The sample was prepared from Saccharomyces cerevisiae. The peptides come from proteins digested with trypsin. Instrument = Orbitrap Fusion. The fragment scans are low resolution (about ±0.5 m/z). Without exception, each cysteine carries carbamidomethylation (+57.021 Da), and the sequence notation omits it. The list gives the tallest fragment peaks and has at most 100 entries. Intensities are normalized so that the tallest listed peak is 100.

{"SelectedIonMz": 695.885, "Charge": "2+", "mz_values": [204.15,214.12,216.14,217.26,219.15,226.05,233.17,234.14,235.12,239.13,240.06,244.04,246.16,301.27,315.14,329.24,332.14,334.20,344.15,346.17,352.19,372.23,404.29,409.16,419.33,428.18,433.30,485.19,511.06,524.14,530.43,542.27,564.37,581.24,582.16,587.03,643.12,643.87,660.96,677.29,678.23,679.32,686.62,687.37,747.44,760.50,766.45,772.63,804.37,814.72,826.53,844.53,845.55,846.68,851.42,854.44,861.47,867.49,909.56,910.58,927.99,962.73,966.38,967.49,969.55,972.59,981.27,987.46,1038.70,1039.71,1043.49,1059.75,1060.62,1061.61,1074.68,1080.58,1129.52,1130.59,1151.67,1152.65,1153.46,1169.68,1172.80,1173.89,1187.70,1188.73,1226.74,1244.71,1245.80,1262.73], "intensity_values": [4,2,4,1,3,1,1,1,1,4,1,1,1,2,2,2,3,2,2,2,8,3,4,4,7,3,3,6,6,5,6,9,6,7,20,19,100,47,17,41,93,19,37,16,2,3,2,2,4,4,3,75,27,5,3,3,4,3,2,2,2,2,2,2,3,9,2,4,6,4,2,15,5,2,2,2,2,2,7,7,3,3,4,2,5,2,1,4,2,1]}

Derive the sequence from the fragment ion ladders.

The precursor is at m/z 695.885, its charge is 2+, and its neutral mass is 1389.755 Da.

y series (read from the C-terminus; start 19.018, water plus a proton):
y2 204.15: +185.13 = possibly A + N, or G + K/Q (order not shown)
y4 404.29: +200.14 = possibly A + E, or L/I + S, or T + V (order not shown)
y 747.44: +343.15 = an unassigned stretch
y 844.53: +97.09 = P
y 972.59: +128.06 = K/Q
y 1059.75: +87.16 = S
y 1172.80: +113.05 = L/I
From the last y ion to the whole peptide (MH+): 217.96 = possibly A + F, or A + M(+15.99), or M + S (order not shown)

b-ion series, N-terminus onward, starting at 1.007 (a proton):
b2 219.15: +218.14 = possibly A + F, or A + M(+15.99), or M + S (order not shown)
b3 332.14: +112.99 = L/I
b4 419.33: +87.19 = S
b 987.46: +568.13 = an unassigned stretch
b 1074.68: +87.22 = S
b 1187.70: +113.02 = L/I
b 1244.71: +57.01 = G
Between the last b ion and the whole peptide (MH+ - H2O): 128.04 = K/Q

The steps fix {218.14}LS(K/Q)P{343.15}SLG(K/Q), where a mass stands for residues that they leave open. Read L as L or I.

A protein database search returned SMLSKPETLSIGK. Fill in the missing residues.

Gap 218.14 -> SM (218.073)
Gap 343.15 -> ETL (343.174)
Its calculated mass is 1389.754 Da, and the precursor gives 1389.755.

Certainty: near certain, 99%
Ions assigned: y2 204.15, b2 219.15, b3 332.14, y4 404.29, b4 419.33, y11^2+ 587.03, precursor-H2O^2+ 686.62, y7 747.44, y8-H2O 826.53, y8 844.53, y8 isotope 845.55, b9-H2O 969.55, y9 972.59, b9 987.46, y10 1059.75, y10 isotope 1060.62, b10 1074.68, b11-H2O 1169.68, y11 1172.80, y11 isotope 1173.89, b11 1187.70, b11 isotope 1188.73, b12 1244.71, b12 isotope 1245.80